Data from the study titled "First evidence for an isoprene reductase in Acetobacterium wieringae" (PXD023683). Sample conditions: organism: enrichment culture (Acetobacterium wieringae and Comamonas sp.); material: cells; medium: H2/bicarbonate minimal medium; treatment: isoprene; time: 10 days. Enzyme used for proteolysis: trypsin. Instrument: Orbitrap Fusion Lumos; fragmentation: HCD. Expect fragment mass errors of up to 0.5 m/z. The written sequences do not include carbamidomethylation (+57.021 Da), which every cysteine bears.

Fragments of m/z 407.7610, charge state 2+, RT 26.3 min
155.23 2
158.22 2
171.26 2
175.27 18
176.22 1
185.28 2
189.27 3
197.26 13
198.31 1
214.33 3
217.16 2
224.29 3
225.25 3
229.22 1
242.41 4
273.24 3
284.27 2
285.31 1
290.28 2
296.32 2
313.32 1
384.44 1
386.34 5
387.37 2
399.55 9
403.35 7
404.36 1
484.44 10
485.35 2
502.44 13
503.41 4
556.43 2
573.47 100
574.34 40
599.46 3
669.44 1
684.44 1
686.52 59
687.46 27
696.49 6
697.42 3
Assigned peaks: 175.27: y(1), 403.35: y(3), 502.44: y(4), 573.47: y(5), 686.52: y(6), 242.41: b(2), 273.24: y(2)-NH3, 386.34: y(3)-NH3, 484.44: y(4)-H2O, 224.29: b(2)-H2O, 214.33: a(2), 387.37: y(3)-NH3 iso1, 404.36: y(3) iso1, 503.41: y(4) iso1, 574.34: y(5) iso1, 687.46: y(6) iso1
Candidate: KIAVLDR [99%]
Mods: none
Calculated mass: 813.5072 Da
Matched intensity: 81%
Bonds covered: 5 of 6
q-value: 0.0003
Measured neutral mass: 813.507 Da
Order not fixed by the main ion series: L5-D6